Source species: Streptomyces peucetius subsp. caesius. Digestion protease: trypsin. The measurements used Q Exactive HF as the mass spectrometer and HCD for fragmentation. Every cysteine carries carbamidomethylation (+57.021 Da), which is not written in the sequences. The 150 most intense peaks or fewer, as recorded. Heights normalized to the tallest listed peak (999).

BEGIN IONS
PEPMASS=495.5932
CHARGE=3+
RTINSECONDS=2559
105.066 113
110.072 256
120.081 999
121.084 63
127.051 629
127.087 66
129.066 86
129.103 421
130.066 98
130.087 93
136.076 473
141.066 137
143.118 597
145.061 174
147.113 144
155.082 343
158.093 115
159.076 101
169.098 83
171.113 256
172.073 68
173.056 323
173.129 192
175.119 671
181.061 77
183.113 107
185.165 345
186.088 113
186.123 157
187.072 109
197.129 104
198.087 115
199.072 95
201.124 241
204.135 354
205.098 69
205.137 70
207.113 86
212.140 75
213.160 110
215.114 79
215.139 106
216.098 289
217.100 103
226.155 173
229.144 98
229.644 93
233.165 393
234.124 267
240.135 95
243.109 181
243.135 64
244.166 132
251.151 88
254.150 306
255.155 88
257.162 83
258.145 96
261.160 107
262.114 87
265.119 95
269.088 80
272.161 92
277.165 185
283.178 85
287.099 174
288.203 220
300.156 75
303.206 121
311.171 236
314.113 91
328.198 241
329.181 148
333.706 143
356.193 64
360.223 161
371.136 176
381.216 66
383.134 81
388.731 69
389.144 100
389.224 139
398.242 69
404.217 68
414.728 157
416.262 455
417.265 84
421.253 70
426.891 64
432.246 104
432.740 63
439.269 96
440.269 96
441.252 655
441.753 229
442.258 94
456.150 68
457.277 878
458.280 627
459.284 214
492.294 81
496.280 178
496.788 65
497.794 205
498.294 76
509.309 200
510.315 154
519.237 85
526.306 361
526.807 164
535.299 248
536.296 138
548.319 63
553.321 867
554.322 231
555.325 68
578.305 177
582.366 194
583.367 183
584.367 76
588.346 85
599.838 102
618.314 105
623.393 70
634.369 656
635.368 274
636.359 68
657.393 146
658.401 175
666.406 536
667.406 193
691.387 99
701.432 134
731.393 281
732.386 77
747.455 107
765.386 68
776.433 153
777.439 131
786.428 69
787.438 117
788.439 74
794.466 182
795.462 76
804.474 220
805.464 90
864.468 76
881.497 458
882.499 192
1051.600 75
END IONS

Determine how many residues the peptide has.
The peptide has 13 residues.

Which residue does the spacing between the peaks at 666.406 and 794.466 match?
Delta = 128.060; match: glutamine (Q) (residue mass 128.059).

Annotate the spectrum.
imm H = 110.072, imm F = 120.081, imm F M+1 = 121.084, a2 = 145.061, y1-NH3 = 158.093, b2 = 173.056, y1 = 175.119, int. GLS-H2O = 240.135, int. GLS = 258.145, b3-H2O = 269.088, y4^2 = 277.165, b3 = 287.099, y2 = 288.203, int. LSQ-H2O = 311.171, int. LSQ = 329.181, y5^2 = 333.706, y6-NH3^2 = 389.224, y3 = 416.262, y3 M+1 = 417.265, y7-H2O^2 = 432.246, y7-NH3^2 = 432.740, y7^2 = 441.252, y7^2 M+1 = 441.753, y7^2 M+2 = 442.258, int. LHQL = 492.294, y8^2 = 497.794, y8^2 M+1 = 498.294, y9^2 = 526.306, y9^2 M+1 = 526.807, y4 = 553.321, y4 M+1 = 554.322, y4 M+2 = 555.325, y10^2 = 599.838, y5 = 666.406, y5 M+1 = 667.406, y6 = 794.466, y6 M+1 = 795.462, y7-NH3 = 864.468, y7 = 881.497, y7 M+1 = 882.499, y9 = 1051.600

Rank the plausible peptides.
GDNFGLSQLHQLR (confidence 0.99)

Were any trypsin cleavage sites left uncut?
None present.

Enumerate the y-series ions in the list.
y1, y2, y3, y4, y5, y6, y7, y8, y9 and y10.

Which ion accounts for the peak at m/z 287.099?
m/z 287.099 represents b3, namely the first 3 residues (GDN), charge 1+.